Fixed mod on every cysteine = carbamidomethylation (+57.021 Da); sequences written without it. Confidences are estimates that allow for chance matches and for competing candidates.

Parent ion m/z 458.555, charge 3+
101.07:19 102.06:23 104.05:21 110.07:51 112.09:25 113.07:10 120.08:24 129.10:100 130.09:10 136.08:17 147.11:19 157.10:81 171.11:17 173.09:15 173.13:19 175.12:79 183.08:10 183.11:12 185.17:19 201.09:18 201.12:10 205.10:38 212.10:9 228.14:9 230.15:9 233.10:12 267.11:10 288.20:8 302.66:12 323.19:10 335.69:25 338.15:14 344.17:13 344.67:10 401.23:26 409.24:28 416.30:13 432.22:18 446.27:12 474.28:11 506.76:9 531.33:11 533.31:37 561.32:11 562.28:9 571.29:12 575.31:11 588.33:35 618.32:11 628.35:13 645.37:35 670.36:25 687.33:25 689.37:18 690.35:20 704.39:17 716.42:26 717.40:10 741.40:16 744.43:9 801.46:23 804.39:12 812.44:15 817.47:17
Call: TMEAEAAHGTVTR (secure, 99%)
Molecular formula: C55H92N18O21S
Theoretical neutral mass: 1372.6405 Da
Explained intensity: 32%
Bonds covered: 7 of 12
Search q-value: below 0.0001
Neutral mass: 1372.643 Da
Order not fixed by the main ion series: T1-M2, A4-E5, G9-T12
Peak annotations:
175.12	y1
110.07	Imm-H
205.10	a2
533.31	y5
670.36	y6
335.69	y6 2+
112.09	Imm-R-NH3
687.33	p 2+
102.06	Imm-E
104.05	Imm-M
741.40	y7
812.44	y8
571.29	y11 2+
233.10	b2
562.28	y11-H2O 2+
506.76	y10 2+
Probably co-isolated: LGVNDKLR/2 at m/z 457.77, with b2 171.11, y2 288.20, y3 416.30, y4 531.33, y5 645.37, y6 744.43, y7 801.46

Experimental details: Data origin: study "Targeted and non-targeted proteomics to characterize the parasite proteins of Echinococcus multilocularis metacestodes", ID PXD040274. The sample was taken from Echinococcus multilocularis. Sample details: material: metacestode vesicle tissue; method: nanoLC C18, Q Exactive, data-dependent label-free. The protease used was trypsin. Fragmentation was carried out by HCD.